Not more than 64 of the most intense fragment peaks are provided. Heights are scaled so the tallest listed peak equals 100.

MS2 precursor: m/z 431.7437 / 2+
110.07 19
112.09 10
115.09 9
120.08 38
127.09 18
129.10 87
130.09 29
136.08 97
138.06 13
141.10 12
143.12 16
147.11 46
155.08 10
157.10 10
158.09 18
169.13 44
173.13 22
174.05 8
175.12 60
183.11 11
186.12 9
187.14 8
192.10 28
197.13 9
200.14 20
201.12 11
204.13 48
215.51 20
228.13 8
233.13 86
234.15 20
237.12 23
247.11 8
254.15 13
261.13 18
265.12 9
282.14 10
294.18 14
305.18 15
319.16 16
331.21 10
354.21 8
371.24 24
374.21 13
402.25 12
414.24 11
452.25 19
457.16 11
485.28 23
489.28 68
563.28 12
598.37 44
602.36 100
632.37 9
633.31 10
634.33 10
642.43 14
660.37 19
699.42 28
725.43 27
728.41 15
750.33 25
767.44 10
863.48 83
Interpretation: YTLNPVR 0.90
Elemental formula: C39H63N11O11
Theoretical neutral mass: 861.4709 Da
Error: +2.3 ppm
Bond coverage: 5 of 6
Ions assigned: 112.09 imm. R-NH3 | 136.08 imm. Y | 158.09 y1-NH3 | 175.12 y1 | 237.12 a2 | 247.11 b2-H2O | 265.12 b2 | 354.21 y3-NH3 | 371.24 y3 | 485.28 y4 | 598.37 y5 | 699.42 y6

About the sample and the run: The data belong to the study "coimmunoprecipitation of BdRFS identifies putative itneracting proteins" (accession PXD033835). Species sampled: Brachypodium distachyon. The sample: material: leaf; health: healthy; extract: co-immunoprecipitation eluate, in-gel trypsin digest. The sample was digested using trypsin. Data acquired on Q Exactive HF. Note that fragments of known charge are reported as if singly charged.